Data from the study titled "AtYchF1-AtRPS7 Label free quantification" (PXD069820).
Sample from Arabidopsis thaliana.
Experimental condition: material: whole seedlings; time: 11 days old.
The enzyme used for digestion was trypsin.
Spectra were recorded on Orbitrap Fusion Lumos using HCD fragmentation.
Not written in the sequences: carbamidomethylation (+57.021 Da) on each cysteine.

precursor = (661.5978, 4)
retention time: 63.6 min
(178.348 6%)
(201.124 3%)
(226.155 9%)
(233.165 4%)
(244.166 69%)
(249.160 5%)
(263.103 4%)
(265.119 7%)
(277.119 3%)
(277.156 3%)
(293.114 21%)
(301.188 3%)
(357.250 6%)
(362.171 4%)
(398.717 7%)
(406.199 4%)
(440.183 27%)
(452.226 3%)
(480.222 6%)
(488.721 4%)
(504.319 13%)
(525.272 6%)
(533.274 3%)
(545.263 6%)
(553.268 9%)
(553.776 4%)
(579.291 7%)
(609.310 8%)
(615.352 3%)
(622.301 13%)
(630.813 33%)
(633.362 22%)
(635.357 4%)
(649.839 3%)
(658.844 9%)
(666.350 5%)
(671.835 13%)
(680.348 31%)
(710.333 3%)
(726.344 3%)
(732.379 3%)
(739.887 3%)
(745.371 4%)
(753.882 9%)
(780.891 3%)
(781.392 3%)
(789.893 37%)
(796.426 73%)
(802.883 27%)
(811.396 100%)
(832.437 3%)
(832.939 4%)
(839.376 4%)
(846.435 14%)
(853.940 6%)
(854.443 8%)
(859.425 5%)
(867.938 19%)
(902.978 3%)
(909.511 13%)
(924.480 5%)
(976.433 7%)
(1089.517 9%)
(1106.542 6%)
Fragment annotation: 244.166 is y2 +PK, 357.250 is y3 +I, 504.319 is y4 +F, 633.362 is y5 +E, 796.426 is y6 +Y, 398.717 is y6^2+, 909.511 is y7 +I, 480.222 is b5, 579.291 is b6 +V, 710.333 is b7 +M, 839.376 is b8 +E, 976.433 is b9 +H, 488.721 is b9^2+, 1089.517 is b10 +L, 545.263 is b10^2+, 630.813 is b11^2+ +K(carb), 680.348 is b12^2+ +V, 753.882 is b13^2+ +F, 811.396 is b14^2+ +D, 867.938 is b15^2+ +I, 924.480 is b16^2+ +I, 226.155 is y2-H2O, 615.352 is y5-H2O, 622.301 is b11-NH3^2+, 671.835 is b12-NH3^2+, 745.371 is b13-NH3^2+, 802.883 is b14-NH3^2+, 859.425 is b15-NH3^2+, 452.226 is a5, 249.160 is internal-IY-CO, 263.103 is internal-FD, 265.119 is internal-YE-CO, 277.119 is internal-EF, 277.156 is internal-IY, 293.114 is internal-YE, 362.171 is internal-VFD, 406.199 is internal-IYE, 440.183 is internal-YEF, 533.274 is internal-K(carb)VFD, 553.268 is internal-IYEF
Likeliest peptide: GLDGHVMEHLK(carb)VFDIIYEFIPK - 0.90
PTMs: carbamylation on K11 | Precursor mass error: +2.0 ppm | Explained intensity: 80% | Backbone bonds with an ion: 16 of 21 | Order not shown by the fragments: G1-H5, P21-K22